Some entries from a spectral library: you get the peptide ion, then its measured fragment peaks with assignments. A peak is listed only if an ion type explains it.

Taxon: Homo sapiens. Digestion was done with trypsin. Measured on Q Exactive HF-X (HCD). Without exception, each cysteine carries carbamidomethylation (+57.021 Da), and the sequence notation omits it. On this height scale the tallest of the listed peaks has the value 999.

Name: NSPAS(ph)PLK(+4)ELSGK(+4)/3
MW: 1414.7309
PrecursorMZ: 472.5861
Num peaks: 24
202.08 448 b(2)
208.16 300 y(2)
238.12 217 int(SPA-H2O)
256.13 80 int(SPA)
295.19 329 y(3)
335.22 125 y(6)^2+
336.10 278 int(PAS(ph))
405.56 416 y(11)^3+
408.28 225 y(4)
440.29 296 y(8)^2+
466.91 36 p-NH3^3+
474.80 891 y(9)-H3PO4^2+
510.32 999 y(10)-H3PO4^2+
519.31 114 y(5)-H2O
523.79 44 y(9)^2+
537.32 397 y(5)
558.85 735 y(11)-H3PO4^2+
602.36 116 y(12)-H3PO4^2+
607.84 415 y(11)^2+
669.44 320 y(6)
782.53 92 y(7)
879.58 281 y(8)
948.59 111 y(9)-H3PO4
1019.64 87 y(10)-H3PO4
Reliability: 99%

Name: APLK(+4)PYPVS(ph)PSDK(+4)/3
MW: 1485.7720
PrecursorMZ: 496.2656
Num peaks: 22
248.16 206 y(2)-H2O
260.14 117 y(5)-H3PO4^2+
266.17 133 y(2)
300.12 108 y(5)-H2O^2+
343.27 225 int(PLK(+4))
353.20 110 y(3)
358.20 276 y(7)-H3PO4^2+
407.19 424 y(7)^2+
432.24 182 y(4)-H2O
450.25 555 y(4)
472.59 384 y(12)^3+
488.25 139 y(9)-H3PO4^2+
519.27 767 b(9)^2+
554.32 263 y(10)-H3PO4^2+
617.25 207 y(5)
618.34 475 y(6)-H3PO4
659.39 176 y(12)-H3PO4^2+
674.42 375 b(6)
715.39 999 y(7)-H3PO4
813.38 415 y(7)
975.51 744 y(9)-H3PO4
1073.48 298 y(9)
Reliability: 95%

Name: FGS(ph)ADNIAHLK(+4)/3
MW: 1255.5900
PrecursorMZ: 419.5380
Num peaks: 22
205.10 129 b(2)
236.66 38 y(4)^2+
246.21 58 y(2)-H2O
264.22 436 y(2)
274.12 194 b(3)-H3PO4
322.19 519 int(IAH)
345.16 178 b(4)-H3PO4
372.10 69 b(3)
401.28 384 y(3)
435.27 53 int(IAHL)
454.31 45 y(4)-H2O
460.18 214 b(5)-H3PO4
472.32 999 y(4)
477.77 47 y(9)-H3PO4^2+
506.28 323 y(10)-H3PO4^2+
574.23 343 b(6)-H3PO4
585.41 230 y(5)
672.20 82 b(6)
687.31 50 b(7)-H3PO4
699.44 168 y(6)
797.45 78 y(7)-NH3
814.47 194 y(7)
Reliability: 99%

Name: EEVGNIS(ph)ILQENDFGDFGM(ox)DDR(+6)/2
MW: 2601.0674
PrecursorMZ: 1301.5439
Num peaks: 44
214.16 170 int(LQ-CO)
242.15 408 int(LQ)
259.09 284 b(2)
271.14 333 int(VGN)
296.17 580 y(2)
340.15 192 b(3)-H2O
353.18 260 int(LQE-H2O)
371.19 353 int(LQE)
411.19 135 y(3)
511.22 171 b(5)-H2O
512.20 193 b(5)-NH3
529.23 162 b(5)
551.25 213 y(5)-CH4SO
615.25 482 y(5)
624.30 443 b(6)-H2O
642.32 187 b(6)
698.32 406 y(6)-CH4SO
711.33 226 b(7)-H3PO4
762.32 848 y(6)
824.42 377 b(8)-H3PO4
870.36 289 y(8)-CH4SO
877.34 196 y(7)
934.37 669 y(8)
937.51 238 b(9)-H3PO4
1017.44 390 y(9)-CH4SO
1081.44 664 y(9)
1132.46 191 y(10)-CH4SO
1196.46 361 y(10)
1246.51 320 y(11)-CH4SO
1310.50 582 y(11)
1375.55 358 y(12)-CH4SO
1421.56 181 y(12)-H2O
1422.53 169 y(12)-NH3
1439.55 735 y(12)
1503.62 363 b(13)-H2O
1504.60 240 b(13)-NH3
1549.61 200 y(13)-H2O
1550.59 510 y(13)-NH3
1567.61 579 y(13)
1663.68 130 y(14)-NH3
1680.69 999 y(14)
1793.77 125 y(15)
1862.81 358 y(16)-H3PO4
1975.87 148 y(17)-H3PO4
Reliability: 99%